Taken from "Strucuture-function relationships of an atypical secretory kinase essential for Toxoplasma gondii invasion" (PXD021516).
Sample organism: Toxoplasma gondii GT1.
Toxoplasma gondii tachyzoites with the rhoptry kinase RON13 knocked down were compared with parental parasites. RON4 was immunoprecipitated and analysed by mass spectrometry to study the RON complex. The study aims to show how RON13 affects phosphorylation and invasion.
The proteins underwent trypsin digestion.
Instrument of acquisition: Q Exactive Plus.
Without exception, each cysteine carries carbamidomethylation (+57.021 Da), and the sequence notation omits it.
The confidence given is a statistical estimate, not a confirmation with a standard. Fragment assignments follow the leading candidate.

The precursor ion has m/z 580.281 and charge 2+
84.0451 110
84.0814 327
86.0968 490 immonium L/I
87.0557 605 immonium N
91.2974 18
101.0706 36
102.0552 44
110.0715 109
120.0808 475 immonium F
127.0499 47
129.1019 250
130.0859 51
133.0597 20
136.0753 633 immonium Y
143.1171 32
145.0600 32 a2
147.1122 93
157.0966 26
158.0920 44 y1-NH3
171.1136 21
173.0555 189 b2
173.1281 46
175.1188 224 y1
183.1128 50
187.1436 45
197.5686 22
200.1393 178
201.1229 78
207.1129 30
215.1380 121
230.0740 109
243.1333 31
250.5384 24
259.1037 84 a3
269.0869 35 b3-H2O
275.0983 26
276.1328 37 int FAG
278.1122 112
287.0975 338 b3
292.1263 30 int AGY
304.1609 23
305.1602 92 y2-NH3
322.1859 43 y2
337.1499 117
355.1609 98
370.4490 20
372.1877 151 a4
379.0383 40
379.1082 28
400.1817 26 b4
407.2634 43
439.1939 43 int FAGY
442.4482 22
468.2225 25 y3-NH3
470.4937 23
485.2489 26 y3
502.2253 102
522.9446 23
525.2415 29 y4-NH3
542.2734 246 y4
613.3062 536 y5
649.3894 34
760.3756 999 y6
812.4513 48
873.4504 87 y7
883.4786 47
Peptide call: GDNIFAGYFR (99%)
Molecular formula: C54H74N14O15; Calculated mass: 1158.5458 Da; Share of listed intensity explained: 67%; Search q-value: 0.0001
Likely also present: GGYAYLEFIK (2+, m/z 580.80): 147.1122 (y1); 278.1122 (b3); 407.2634 (y3); 649.3894 (y5); 812.4513 (y6)